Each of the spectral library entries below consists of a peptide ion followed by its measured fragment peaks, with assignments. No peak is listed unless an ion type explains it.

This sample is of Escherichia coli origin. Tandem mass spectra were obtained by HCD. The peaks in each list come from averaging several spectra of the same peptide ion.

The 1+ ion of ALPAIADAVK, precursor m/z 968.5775
	70.066 = 38 [imm. P]
	72.081 = 5 [imm. V]
	84.081 = 5 [imm. K-NH3]
	86.097 = 22 [imm. L/I]
	129.102 = 11 [y1-H2O+]
	141.102 = 5 [PA-CO internal]
	147.112 = 22 [y1+]
	157.134 = 4 [a2+]
	169.097 = 61 [PA internal]
	171.112 = 3 [AV internal]
	246.182 = 12 [y2+]
	254.186 = 23 [a3+]
	258.109 = 3 [ADA internal]
	286.139 = 4 [DAV internal]
	299.208 = 3 [y3-H2O+]
	300.158 = 3 [IAD internal]
	317.219 = 28 [y3+]
	325.225 = 15 [a4+]
	353.218 = 100 [b4+]
	357.178 = 10 [ADAV internal]
	432.243 = 30 [y4+]
	438.309 = 10 [a5+]
	466.303 = 20 [b5+]
	468.245 = 59 [PAIAD internal]
	503.283 = 43 [y5+]
	509.346 = 3 [a6+]
	537.340 = 11 [b6+]
	539.284 = 26 [PAIADA internal]
	616.368 = 16 [y6+]
	652.370 = 12 [b7+]
	695.407 = 4 [a8+]
	723.400 = 25 [b8+]
	784.457 = 77 [y8+]
	822.472 = 12 [b9+]
ID confidence: very strong

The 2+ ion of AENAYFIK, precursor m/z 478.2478
	173.092 = 100 [a2+]
	186.087 = 8 [NA internal]
	201.087 = 45 [b2+]
	226.082 = 6 [EN-H2O internal]
	233.165 = 5 [FI-CO internal]
	235.107 = 4 [AY internal]
	242.186 = 3 [y2-H2O+]
	244.092 = 3 [EN internal]
	260.197 = 22 [y2+]
	261.159 = 3 [FI internal]
	283.144 = 4 [YF-CO internal]
	297.120 = 4 [b3-H2O+]
	311.139 = 9 [YF internal]
	315.130 = 9 [b3+]
	349.151 = 35 [NAY internal]
	382.175 = 9 [AYF internal]
	386.167 = 3 [b4+]
	407.265 = 30 [y3+]
	496.219 = 20 [NAYF internal]
	570.328 = 23 [y4+]
	641.365 = 22 [y5+]
	738.379 = 12 [y6-NH3+]
	755.409 = 73 [y6+]
	866.439 = 6 [y7-H2O+]
	867.428 = 7 [y7-NH3+]
	884.449 = 9 [y7+]
ID confidence: very strong

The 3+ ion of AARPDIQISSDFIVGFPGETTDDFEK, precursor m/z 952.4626
	120.081 = 57 [imm. F]
	129.102 = 10 [y1-H2O+]
	130.086 = 5 [y1-NH3+]
	147.113 = 8 [y1+]
	155.082 = 4 [PG internal]
	233.166 = 5 [FI-CO internal]
	261.160 = 4 [FI internal]
	284.126 = 6 [PGE internal]
	290.100 = 8 [SSD internal]
	299.183 = 8 [b3+]
	433.248 = 9 [b8++]
	454.232 = 4 [PDIQ internal]
	476.765 = 8 [b9++]
	511.267 = 7 [b5+]
	568.792 = 8 [b11-H2O++]
	569.748 = 44 [y10++]
	577.795 = 22 [b11++]
	601.245 = 7 [PGETTD internal]
	624.349 = 8 [b6+]
	643.283 = 10 [y11++]
	651.328 = 29 [b12++]
	707.870 = 10 [b13++]
	752.407 = 18 [b7+]
	753.400 = 8 [b7+ M+1]
	754.330 = 8 [y6+]
	855.371 = 11 [y7+]
	865.491 = 21 [b8+]
	1041.438 = 15 [y9+]
	1120.483 = 7 [y10-H2O+]
	1138.490 = 100 [y10+]
	1154.582 = 29 [b11+]
	1285.563 = 12 [y11+]
	1301.650 = 27 [b12+]
	1342.581 = 40 [y12+]
	1414.730 = 10 [b13+]
	1441.651 = 15 [y13+]
ID confidence: very strong

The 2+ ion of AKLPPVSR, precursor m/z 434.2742
	158.092 = 16 [y1-NH3+]
	175.119 = 73 [y1+]
	200.140 = 30 [b2+]
	278.166 = 12 [y5++]
	295.212 = 17 [b3-H2O+]
	313.223 = 18 [b3+]
	458.273 = 20 [y4+]
	538.303 = 8 [y5-NH3+]
	555.325 = 100 [y5+]
	668.409 = 29 [y6+]
ID confidence: very strong